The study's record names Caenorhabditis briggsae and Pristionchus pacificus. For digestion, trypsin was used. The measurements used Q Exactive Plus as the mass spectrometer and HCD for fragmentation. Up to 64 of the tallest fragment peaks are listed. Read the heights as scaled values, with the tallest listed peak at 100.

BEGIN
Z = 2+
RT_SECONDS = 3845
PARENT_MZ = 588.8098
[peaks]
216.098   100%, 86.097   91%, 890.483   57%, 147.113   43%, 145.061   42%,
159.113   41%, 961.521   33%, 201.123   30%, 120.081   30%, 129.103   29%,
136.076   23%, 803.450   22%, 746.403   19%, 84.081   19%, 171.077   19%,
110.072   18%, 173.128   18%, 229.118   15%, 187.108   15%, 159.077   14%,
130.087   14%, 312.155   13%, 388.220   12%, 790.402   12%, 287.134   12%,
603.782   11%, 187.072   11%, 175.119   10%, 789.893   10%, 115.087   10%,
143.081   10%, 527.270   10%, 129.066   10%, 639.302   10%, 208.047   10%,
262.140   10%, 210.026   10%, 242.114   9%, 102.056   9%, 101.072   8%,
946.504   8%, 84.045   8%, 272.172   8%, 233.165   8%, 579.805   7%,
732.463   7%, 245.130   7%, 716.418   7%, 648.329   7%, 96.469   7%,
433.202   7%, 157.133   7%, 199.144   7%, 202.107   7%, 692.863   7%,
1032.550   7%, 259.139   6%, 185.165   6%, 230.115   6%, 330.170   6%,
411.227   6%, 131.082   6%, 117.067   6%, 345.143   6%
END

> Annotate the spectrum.
147.113 = y1 +K; 716.418 = y6; 803.450 = y7 +S; 890.483 = y8 +S; 961.521 = y9 +A; 1032.550 = y10 +A; 145.061 = b2 +SG; 216.098 = b3 +A; 287.134 = b4 +A; 129.103 = y1-H2O; 130.087 = y1-NH3; 117.067 = a2; 259.139 = a4; 579.805 = precursor-H2O^2+; 101.072 = internal-GA-CO; 115.087 = internal-AA-CO; 129.066 = internal-GA; 131.082 = internal-AS-CO; 143.081 = internal-AA; 159.077 = internal-AS; 201.123 = internal-DL-CO; 229.118 = internal-DL; 230.115 = internal-AAS; 84.081 = K-NH3 immonium; 86.097 = L/I immonium

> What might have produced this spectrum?
SGAASSDLDLIK - 99%